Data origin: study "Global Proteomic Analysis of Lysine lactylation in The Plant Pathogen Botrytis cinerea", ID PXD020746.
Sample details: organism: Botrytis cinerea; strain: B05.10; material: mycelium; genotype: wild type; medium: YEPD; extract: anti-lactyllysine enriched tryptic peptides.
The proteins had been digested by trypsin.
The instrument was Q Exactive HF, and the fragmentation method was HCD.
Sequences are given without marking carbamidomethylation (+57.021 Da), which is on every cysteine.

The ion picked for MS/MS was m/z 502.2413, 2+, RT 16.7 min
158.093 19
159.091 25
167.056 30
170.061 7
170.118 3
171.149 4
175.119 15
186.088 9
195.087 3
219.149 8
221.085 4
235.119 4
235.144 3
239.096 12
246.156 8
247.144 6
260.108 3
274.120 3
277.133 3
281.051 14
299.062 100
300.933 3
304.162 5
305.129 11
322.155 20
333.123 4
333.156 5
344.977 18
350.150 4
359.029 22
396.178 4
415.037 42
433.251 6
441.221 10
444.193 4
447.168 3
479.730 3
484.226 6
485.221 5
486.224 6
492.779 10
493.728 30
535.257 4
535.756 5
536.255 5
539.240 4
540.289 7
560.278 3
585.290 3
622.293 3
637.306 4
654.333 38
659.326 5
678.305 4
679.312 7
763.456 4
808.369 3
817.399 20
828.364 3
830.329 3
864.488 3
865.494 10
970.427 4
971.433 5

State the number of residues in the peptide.
7 residues long.

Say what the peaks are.
175.119 is y1 +R, 304.162 is y2 +E, 441.221 is y3 +H, 540.289 is y4 +V, 654.333 is y5 +N, 817.399 is y6 +Y, 350.150 is b2 +WY, 158.093 is y1-NH3, 637.306 is y5-NH3, 447.168 is b3-NH3, 322.155 is a2, 493.728 is precursor-NH3(2+), 159.091 is imm(W)

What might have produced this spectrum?
- WYNVHER	very high

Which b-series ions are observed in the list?
b2.